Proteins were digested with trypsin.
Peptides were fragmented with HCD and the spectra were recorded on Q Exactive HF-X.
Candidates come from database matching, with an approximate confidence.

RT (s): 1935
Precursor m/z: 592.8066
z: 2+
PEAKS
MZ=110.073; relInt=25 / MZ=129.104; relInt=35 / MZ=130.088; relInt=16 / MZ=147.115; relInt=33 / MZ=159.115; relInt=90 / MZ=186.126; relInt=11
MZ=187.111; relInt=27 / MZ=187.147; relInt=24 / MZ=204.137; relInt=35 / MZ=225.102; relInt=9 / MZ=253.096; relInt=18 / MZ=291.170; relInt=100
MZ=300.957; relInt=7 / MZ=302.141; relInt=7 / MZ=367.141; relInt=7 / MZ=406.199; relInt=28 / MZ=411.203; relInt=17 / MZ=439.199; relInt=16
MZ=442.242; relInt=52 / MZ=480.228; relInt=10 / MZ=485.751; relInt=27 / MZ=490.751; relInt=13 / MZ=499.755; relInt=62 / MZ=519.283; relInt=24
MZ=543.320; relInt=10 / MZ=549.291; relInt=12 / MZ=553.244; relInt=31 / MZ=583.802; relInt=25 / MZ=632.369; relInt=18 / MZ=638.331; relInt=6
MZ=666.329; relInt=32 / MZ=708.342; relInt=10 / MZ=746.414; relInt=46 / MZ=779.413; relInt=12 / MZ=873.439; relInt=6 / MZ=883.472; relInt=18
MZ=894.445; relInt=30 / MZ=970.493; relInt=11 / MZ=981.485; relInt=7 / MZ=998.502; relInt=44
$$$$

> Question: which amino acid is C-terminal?
Lysine, i.e. K.

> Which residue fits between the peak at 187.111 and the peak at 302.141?
The separation is 115.030, consistent with aspartate (D) at residue mass 115.027.

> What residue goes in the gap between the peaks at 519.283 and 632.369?
The residue matching the gap of 113.086 is leucine or isoleucine (L/I), residue mass 113.084.

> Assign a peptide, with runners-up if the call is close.
SVDHNILDSGK
Match confidence: confident, 99%

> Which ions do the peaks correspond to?
110.07	imm(H)
129.10	y1-18
130.09	y1-17
147.12	y1
159.12	a2
186.13	y2-18
187.11	b2
204.14	y2
225.10	int DH-28
253.10	int DH
291.17	y3
302.14	b3
367.14	int DHN
406.20	y4
411.20	a4
439.20	b4
442.24	y8^2
480.23	int DHNI
490.75	y9-18^2
499.76	y9^2
519.28	y5
549.29	y10^2
553.24	b5
583.80	precursor-18^2
632.37	y6
638.33	a6
666.33	b6
746.41	y7
779.41	b7
883.47	y8
894.45	b8
981.49	b9
998.50	y9

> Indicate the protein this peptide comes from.
ABC transporter permease (RAK27_17105, A0AAW9K700, Carnobacterium maltaromaticum), residues 112 to 122.